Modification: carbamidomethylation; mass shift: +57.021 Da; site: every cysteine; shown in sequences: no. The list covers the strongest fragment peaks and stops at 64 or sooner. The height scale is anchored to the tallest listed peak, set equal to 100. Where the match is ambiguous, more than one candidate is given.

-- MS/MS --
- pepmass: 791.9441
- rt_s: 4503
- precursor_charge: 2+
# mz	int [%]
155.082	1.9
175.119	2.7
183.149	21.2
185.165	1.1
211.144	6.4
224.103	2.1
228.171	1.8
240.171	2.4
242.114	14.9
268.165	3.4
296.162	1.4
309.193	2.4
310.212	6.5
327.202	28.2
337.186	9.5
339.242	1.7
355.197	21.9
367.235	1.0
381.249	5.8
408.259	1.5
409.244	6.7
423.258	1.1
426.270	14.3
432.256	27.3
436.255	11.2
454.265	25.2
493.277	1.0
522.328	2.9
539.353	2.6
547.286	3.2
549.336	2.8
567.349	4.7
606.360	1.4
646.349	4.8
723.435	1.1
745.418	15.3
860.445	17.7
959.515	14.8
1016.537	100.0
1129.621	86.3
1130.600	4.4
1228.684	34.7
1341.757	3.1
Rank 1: SGPIVIGVDVVDGSLR 99%
Precursor mass error: +0.6 ppm | Explained intensity: 93% | Cleavages seen: 11 of 15 | Order not fixed by the main ion series: S1-P3, G13-L15
Explained peaks:
- y1, 175.119
- y4, 432.256
- y5, 547.286
- y6, 646.349
- y7, 745.418
- y8, 860.445
- y9, 959.515
- y10, 1016.537
- y11, 1129.621
- y12, 1228.684
- b3, 242.114
- b4, 355.197
- b5, 454.265
- b6, 567.349
- b8, 723.435
- b3-H2O, 224.103
- b4-H2O, 337.186
- b5-H2O, 436.255
- b6-H2O, 549.336
- b7-H2O, 606.360
- a4, 327.202
- a5, 426.270
- a6, 539.353
- GP internal, 155.082
- PI-CO internal, 183.149
- PI internal, 211.144
- GPI internal, 268.165
- PIV internal, 310.212
- GPIV internal, 367.235

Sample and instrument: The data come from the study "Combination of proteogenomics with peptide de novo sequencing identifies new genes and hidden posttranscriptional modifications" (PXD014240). The sample originates from Sordaria macrospora. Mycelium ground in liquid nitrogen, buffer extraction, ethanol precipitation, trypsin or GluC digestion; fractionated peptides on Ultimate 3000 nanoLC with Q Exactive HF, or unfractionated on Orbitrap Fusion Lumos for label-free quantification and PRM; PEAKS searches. Digested with trypsin.